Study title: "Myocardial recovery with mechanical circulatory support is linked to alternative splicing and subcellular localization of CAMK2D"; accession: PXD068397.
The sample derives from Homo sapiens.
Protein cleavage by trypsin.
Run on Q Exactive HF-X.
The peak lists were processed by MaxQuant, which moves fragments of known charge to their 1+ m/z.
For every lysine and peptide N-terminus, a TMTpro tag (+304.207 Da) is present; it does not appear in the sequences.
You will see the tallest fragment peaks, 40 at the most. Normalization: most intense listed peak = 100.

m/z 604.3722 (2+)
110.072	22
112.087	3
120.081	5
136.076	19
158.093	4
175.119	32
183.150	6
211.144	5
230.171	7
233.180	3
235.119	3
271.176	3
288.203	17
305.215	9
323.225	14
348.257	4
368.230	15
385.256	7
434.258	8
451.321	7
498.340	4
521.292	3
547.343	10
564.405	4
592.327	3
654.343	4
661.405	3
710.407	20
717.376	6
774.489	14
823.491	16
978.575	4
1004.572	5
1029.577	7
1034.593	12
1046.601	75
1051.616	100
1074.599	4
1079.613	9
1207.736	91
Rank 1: EIYLPIR
Assignment confidence: high
Alternatives: -
Theoretical neutral mass: 1206.7297 Da
Mass error: +0.1 ppm
Intensity explained: 47%
Bond coverage: 6 of 6
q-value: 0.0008
Source protein: Inactive hydroxysteroid dehydrogenase-like protein 1 (HSDL1, Q3SXM5)
Protein positions: 131-137
Species: Homo sapiens
Neutral mass: 1206.730 Da
Residues whose order the peaks leave open: none
Identified fragments: 112.087 immonium R-NH3, 136.076 immonium Y, 158.093 y1-NH3, 175.119 y1, 271.176 y2-NH3, 288.203 y2, 305.215 whole tag, 368.230 y3-NH3, 385.256 y3, 434.258 b1, 498.340 y4, 547.343 b2, 661.405 y5, 710.407 b3, 774.489 y6, 823.491 b4, 1207.736 precursor